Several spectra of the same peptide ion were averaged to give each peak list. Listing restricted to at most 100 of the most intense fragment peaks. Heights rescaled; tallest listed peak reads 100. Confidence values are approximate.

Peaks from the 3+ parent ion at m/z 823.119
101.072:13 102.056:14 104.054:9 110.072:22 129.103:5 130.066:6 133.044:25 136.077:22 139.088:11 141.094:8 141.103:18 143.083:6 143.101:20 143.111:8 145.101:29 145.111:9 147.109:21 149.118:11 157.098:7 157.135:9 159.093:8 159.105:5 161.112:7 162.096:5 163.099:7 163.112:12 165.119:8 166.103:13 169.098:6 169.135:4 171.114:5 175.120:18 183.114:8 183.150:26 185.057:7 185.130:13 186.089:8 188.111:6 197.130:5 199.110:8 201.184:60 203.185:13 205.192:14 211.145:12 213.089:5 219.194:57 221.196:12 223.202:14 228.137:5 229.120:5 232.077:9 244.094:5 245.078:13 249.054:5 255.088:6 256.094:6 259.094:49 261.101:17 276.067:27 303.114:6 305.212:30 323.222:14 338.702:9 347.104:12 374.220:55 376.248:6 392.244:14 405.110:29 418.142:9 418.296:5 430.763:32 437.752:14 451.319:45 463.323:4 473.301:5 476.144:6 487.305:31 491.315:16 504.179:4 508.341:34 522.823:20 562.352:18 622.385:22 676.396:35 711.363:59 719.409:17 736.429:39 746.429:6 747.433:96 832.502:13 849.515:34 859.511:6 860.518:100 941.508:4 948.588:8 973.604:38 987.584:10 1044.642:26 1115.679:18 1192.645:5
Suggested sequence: [iTRAQ8plex]-SVANAIIAAC[Carbamidomethyl]DEVLNNGK[iTRAQ8plex] (high)
Mods: an iTRAQ 8-plex tag on the N-terminus, carbamidomethylation on C10 and an iTRAQ 8-plex tag on K18; Monoisotopic mass: 2466.3362 Da; Share of listed intensity explained: 41%; Backbone bonds with an ion: 16 of 17; From protein: Aspartate ammonia-lyase (aspA, P0AC38); Protein positions: 71-88; Species: Escherichia coli
Interpreted peaks: 102.056 (Imm-E); 133.044 (Imm-C(cam)); 303.114 (int(AAC[Carbamidomethyl])); 305.212 (cleaved tag); 347.104 (int(AC[Carbamidomethyl]D)); 392.244 (b(1)); 405.110 (int(C[Carbamidomethyl]DE)); 418.142 (int(AAC[Carbamidomethyl]D)); 451.319 (y(1)); 463.323 (a(2)); 473.301 (b(2)-H2O); 476.144 (int(AC[Carbamidomethyl]DE)); 491.315 (b(2)); 504.179 (int(C[Carbamidomethyl]DEV)); 508.341 (y(2)); 562.352 (b(3)); 622.385 (y(3)); 676.396 (b(4)); 719.409 (y(4)-NH3); 736.429 (y(4)); 747.433 (b(5)); 849.515 (y(5)); 860.518 (b(6)); 948.588 (y(6)); 973.604 (b(7)); 1044.642 (b(8)); 1115.679 (b(9)); 1192.645 (y(8))

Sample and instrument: The sample was obtained from Escherichia coli. Fragmented using HCD.